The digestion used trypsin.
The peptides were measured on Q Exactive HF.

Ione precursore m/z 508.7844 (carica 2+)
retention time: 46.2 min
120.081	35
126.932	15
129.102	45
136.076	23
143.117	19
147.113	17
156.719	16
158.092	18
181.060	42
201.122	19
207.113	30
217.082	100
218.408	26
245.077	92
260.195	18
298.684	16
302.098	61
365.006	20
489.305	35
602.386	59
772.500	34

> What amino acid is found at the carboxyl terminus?
It is lysine (K).

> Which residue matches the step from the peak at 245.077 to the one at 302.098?
For a gap of 57.021, the match is glycine (G), with residue mass 57.021.

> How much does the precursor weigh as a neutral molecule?
The value is 1015.554 Da, the product of (m/z − 1.00728) and 2.

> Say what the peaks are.
129.102 -> y1-H2O, 147.113 -> y1, 217.082 -> a2, 245.077 -> b2, 260.195 -> y2, 302.098 -> b3, 489.305 -> y5, 602.386 -> y6, 772.500 -> y8

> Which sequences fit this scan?
DEGILAGTLK (firm)

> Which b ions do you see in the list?
b2 and b3.

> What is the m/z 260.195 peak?
It is y2 at m/z 260.195: the last 2 residues (LK), charge 1+.

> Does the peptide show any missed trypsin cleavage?
Zero missed sites.

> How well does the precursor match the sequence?
Theory gives m/z 508.7848; the error is then -0.7 ppm.